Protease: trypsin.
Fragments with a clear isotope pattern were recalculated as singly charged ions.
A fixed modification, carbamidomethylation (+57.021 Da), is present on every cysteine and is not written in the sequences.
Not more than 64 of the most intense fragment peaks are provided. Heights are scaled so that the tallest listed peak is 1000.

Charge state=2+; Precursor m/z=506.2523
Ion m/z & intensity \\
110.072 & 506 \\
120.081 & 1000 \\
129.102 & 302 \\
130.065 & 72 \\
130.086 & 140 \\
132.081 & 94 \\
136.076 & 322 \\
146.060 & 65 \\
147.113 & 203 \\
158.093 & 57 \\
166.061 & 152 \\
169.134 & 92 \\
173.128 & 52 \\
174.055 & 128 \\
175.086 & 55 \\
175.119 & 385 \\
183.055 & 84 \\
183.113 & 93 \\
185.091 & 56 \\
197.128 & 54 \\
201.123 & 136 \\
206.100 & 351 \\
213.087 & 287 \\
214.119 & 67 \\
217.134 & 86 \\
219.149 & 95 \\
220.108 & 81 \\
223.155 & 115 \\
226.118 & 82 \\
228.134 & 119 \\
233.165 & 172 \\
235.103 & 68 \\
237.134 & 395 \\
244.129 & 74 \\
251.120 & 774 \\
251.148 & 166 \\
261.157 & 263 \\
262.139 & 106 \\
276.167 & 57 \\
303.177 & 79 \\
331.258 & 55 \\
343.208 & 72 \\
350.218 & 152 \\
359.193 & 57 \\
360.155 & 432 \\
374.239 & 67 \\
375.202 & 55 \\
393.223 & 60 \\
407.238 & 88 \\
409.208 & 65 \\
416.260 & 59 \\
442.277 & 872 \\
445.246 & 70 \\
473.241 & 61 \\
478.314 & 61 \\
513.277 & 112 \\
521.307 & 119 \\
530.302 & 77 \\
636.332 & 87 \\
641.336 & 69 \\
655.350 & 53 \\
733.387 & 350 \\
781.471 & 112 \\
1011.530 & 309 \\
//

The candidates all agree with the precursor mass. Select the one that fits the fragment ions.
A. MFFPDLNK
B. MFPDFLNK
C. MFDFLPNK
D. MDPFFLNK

Option B, MFPDFLNK.

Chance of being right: 99%
Peak identities: 120.081 -> imm F | 129.102 -> y1-H2O | 130.086 -> y1-NH3 | 147.113 -> y1 | 244.129 -> y2-NH3 | 251.120 -> a2 | 261.157 -> y2 | 360.155 -> internal-FPD | 374.239 -> y3 | 375.202 -> internal-FLN | 473.241 -> internal-PDFL | 521.307 -> y4 | 636.332 -> y5 | 733.387 -> y6